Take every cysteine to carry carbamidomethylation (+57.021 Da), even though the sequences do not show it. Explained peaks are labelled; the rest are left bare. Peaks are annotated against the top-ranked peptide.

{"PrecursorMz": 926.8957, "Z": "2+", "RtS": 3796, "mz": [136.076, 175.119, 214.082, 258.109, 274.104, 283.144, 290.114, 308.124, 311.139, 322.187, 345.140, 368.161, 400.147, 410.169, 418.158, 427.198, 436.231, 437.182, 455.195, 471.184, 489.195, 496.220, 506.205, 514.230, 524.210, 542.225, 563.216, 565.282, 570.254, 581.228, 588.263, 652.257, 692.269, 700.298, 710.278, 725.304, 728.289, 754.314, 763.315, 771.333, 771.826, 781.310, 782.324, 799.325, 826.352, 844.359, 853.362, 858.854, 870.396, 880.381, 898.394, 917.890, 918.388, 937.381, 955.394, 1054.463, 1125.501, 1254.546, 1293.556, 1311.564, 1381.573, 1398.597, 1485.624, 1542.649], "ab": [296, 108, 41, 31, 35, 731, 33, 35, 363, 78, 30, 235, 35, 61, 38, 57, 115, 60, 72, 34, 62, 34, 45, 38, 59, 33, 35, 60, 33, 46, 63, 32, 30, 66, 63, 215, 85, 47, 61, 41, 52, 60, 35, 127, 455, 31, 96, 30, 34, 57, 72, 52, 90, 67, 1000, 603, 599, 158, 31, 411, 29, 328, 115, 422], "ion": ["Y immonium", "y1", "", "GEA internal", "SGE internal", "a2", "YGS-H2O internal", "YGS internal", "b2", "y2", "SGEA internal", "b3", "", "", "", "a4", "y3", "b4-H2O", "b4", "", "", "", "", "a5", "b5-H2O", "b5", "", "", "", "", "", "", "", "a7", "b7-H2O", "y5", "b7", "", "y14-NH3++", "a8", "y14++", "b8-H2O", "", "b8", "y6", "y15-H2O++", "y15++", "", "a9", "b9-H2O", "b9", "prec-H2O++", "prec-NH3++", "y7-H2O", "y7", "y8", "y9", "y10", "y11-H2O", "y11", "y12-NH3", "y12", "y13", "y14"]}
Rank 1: FYGSSGEAVETCENFR
Match confidence: near certain
Could also be: none in contention
Elemental formula: C79H113N21O29S | Intensity explained: 91% | Cleavages seen: 14 of 15 | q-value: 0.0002 | Measured neutral mass: 1851.777 Da

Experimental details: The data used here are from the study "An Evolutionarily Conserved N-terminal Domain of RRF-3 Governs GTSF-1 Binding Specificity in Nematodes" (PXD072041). Organisms in this study: Caenorhabditis briggsae and Pristionchus pacificus. The sample: material: whole animals (gravid adults); genotype: wild type; treatment: IgG control (rabbit IgG); time: adult; extract: immunoprecipitation. enzyme=trypsin. Instrument and fragmentation method: Q Exactive Plus, HCD.